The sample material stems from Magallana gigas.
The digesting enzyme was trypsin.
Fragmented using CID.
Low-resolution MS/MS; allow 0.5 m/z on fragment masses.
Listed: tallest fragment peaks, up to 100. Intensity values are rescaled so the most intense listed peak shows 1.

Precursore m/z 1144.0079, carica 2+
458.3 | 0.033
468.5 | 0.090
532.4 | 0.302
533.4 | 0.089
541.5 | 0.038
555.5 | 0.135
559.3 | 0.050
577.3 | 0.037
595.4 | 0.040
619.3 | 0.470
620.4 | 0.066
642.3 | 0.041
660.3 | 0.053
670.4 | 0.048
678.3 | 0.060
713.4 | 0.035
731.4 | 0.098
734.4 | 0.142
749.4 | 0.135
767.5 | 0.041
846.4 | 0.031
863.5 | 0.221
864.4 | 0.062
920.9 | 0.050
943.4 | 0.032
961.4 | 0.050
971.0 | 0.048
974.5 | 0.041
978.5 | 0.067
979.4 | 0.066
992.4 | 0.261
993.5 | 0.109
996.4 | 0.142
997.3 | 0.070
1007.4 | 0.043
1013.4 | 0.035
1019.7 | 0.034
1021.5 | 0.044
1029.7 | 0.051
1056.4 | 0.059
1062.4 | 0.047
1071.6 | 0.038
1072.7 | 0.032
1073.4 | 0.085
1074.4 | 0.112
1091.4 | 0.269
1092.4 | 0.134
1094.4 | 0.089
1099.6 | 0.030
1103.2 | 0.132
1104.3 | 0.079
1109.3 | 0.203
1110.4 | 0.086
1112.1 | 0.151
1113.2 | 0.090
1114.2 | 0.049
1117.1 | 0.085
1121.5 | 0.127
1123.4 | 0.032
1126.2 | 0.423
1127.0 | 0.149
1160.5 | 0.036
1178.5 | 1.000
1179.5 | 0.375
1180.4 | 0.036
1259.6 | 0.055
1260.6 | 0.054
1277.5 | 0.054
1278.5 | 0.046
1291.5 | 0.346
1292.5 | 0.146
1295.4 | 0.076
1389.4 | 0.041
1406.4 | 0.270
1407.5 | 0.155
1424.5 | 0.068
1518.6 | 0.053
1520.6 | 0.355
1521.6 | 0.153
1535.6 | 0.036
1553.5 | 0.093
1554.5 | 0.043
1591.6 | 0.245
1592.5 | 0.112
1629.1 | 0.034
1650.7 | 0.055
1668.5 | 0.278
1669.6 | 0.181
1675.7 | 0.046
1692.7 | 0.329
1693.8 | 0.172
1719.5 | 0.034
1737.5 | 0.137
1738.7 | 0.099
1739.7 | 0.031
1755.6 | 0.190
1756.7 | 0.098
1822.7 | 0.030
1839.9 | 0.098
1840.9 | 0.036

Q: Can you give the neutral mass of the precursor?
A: From (m/z − 1.00728) × 2 we get 2286.001 Da.

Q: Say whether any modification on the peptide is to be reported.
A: Reportable modification: yes; oxidation on M19.

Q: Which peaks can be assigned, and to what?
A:
532.4  y4
619.3  y5 +S
734.4  y6 +D
992.4  y8 +EE
1121.5  y9 +E
1178.5  y10 +G
1291.5  y11 +I
1520.6  y13 +ND
1591.6  y14 +A
1692.7  y15 +T
1839.9  y16 +F
971.0  y17^2 +T
1021.5  y18^2 +T
595.4  b6
767.5  b8 +TA
996.4  b10 +ND
1109.3  b11 +I
1295.4  b13 +GE
1424.5  b14 +E
1553.5  b15 +E
1668.5  b16 +D
1755.6  b17 +S
846.4  y7-NH3
974.5  y8-H2O
1160.5  y10-H2O
1675.7  y15-NH3
1822.7  y16-NH3
577.3  b6-H2O
678.3  b7-H2O
749.4  b8-H2O
978.5  b10-H2O
1091.4  b11-H2O
1277.5  b13-H2O
1535.6  b15-H2O
1650.7  b16-H2O
863.5  y7 or b9-H2O
1406.4  y12 or b14-H2O
533.4  y4+i
620.4  y5+i
993.5  y8+i
997.3  b10+i
1092.4  b11-H2O+i
1110.4  b11+i
1179.5  y10+i
1292.5  y11+i
1521.6  y13+i
1554.5  b15+i
1592.5  y14+i
1669.6  b16+i
1693.8  y15+i
1756.7  b17+i
1840.9  y16+i

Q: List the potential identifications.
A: SGTTTFTANDIGEEEDSPM(ox)IR, probability 99%

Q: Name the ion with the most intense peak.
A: The ion at m/z 1178.5 is y10, corresponding to the last 10 residues (GEEEDSPMIR), charge 1+.

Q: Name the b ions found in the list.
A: b6, b8, b10, b11, b13, b14, b15, b16 and b17.

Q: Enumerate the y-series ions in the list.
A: y4, y5, y6, y8, y9, y10, y11, y13, y14, y15, y16, y17 and y18.